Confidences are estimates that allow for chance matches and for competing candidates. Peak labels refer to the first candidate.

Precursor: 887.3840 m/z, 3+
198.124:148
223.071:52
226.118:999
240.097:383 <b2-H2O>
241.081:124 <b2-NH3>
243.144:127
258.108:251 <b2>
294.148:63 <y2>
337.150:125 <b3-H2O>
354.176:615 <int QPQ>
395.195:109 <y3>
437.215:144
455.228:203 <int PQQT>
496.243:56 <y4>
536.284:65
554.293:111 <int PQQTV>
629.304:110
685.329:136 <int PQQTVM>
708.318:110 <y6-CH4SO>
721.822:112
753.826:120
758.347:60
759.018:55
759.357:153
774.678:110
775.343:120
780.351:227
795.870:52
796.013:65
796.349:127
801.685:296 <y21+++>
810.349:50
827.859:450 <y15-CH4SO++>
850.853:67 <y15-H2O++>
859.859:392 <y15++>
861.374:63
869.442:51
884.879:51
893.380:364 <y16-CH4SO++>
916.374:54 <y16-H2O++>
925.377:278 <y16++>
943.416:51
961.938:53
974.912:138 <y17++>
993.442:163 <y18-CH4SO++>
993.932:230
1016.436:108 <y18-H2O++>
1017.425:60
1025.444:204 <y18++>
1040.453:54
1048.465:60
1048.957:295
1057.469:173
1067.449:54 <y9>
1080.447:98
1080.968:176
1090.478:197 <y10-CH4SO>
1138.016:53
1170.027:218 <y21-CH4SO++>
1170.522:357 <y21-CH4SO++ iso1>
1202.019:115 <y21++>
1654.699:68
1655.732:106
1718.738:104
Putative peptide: EQPQQTVMPDHSQSASHM[Oxidation]ETTM[Oxidation]K, probability 90%
Elemental formula: C106H170N32O42S3 | Calculated monoisotopic mass: 2659.1313 Da | Cleavages seen: 9 of 22 | From protein: THO complex subunit 5 homolog (Thoc5, Q8BKT7) | Protein positions: 455-477 | Organism: Mus musculus | Order not shown by the fragments: E1-Q2, P3-Q5, P9-S14, A15-E19, M22-K23

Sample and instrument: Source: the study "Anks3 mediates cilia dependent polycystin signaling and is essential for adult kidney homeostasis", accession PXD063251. The origin of the sample is Mus musculus. Recorded for this sample: strain: Pkd1 flox/flox; Pax8rtTA; TetOCre; material: primary kidney cell culture; extract: anti-Anks3 immunoprecipitate, 75 kDa gel band. Digestion protease: trypsin. Mass spectrometer: Q Exactive Plus.